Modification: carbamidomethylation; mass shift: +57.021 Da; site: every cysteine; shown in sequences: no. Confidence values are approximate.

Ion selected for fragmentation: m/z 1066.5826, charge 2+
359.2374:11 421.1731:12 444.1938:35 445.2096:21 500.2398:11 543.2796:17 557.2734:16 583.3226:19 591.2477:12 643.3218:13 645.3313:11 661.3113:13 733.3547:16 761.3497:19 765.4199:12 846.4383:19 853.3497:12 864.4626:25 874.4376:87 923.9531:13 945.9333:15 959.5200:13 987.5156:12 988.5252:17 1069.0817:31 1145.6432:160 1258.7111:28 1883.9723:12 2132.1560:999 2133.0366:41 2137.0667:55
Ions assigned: y3 +LAR (359.2374) | y8 (864.4626) | y11 +PAL (1145.6432) | y12 +I (1258.7111) | b7 (761.3497) | b8 +I (874.4376) | b9 +I (987.5156) | b4-H2O (444.1938) | b5-H2O (557.2734) | a7 (733.3547) | a8 (846.4383) | a9 (959.5200) | p (2132.1560)
Likeliest peptide: LCSTLEGIIPALEPAHALAR
Assignment confidence: 0.90
PTMs: only the fixed ones | Share of listed intensity explained: 81% | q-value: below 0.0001 | Protein match: Tryptophan synthase beta chain (trpB, P12290) | Residues: 350-369 | Measured neutral mass: 2131.151 Da | Stretches of unproven order: L1-G7, P10-L12, E13-A17, L18-R20

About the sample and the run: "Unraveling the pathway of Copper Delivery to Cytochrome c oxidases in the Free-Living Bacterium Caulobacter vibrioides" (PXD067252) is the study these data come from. Biological source: Caulobacter vibrioides NA1000. The sample: strain: NA1000; material: whole cells. Digestion protease: trypsin. MS used: timsTOF Pro.